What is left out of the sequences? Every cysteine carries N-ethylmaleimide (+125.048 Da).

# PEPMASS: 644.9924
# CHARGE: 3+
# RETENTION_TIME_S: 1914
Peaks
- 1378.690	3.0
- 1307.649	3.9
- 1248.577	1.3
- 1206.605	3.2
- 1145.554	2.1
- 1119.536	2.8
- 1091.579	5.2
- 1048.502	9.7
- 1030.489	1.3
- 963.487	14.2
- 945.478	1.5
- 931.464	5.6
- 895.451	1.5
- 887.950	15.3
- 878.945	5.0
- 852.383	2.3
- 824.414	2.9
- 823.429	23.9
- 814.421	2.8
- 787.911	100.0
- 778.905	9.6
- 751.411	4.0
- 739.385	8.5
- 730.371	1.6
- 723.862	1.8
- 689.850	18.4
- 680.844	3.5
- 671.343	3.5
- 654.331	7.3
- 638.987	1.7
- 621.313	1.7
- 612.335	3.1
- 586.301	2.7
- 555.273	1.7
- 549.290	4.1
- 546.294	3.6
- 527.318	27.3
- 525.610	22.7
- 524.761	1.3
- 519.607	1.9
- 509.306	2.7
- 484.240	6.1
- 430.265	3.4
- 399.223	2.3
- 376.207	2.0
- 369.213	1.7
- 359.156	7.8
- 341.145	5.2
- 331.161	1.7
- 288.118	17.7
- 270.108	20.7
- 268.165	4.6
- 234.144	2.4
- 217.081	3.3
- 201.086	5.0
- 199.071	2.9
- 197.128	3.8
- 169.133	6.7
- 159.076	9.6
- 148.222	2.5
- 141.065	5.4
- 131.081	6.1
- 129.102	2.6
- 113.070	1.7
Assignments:
y15++: 787.911
y5: 527.318
y16++: 823.429
b3-H2O: 270.108
y13++: 689.850
b3: 288.118
y17++: 887.950
y9: 963.487
y15-H2O++: 778.905
b2: 159.076
y14++: 739.385
b4: 359.156
y12++: 654.331
int. PV-CO: 169.133
a2: 131.081
int. PVATD: 484.240
y18++: 931.464
b2-H2O: 141.065
y10: 1091.579
b4-H2O: 341.145
y17-H2O++: 878.945
int. EA: 201.086
int. APV: 268.165
y16+++: 549.290
y7: 751.411
y12: 1307.649
int. PV: 197.128
y10++: 546.294
y13-H2O++: 680.844
y4: 430.265
int. SE: 217.081
y11: 1206.605
int. PVATDK: 612.335
y13: 1378.690
int. SE-H2O: 199.071
y16-H2O++: 814.421
y5-H2O: 509.306
y1-H2O: 129.102
y2: 234.144
y7++: 376.207
p-H2O+++: 638.987
y18+++: 621.313
b6: 555.273
a4: 331.161
int. PVAT: 369.213
y14-H2O++: 730.371
y9-H2O: 945.478
Sequence: ASEAPVATDKPDSHPPVSK
P(correct): 99%
Modified residues: none | Calculated monoisotopic mass: 1931.9589 Da | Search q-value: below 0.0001 | Observed mass: 1931.955 Da | Order taken from the database: P11-D12, S13-H14, P16-V17, S18-K19

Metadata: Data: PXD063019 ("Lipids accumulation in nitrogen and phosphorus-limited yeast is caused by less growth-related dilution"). The study's record names Yarrowia lipolytica and Rhodotorula toruloides. Digestion: trypsin. Precursor fragmentation: HCD.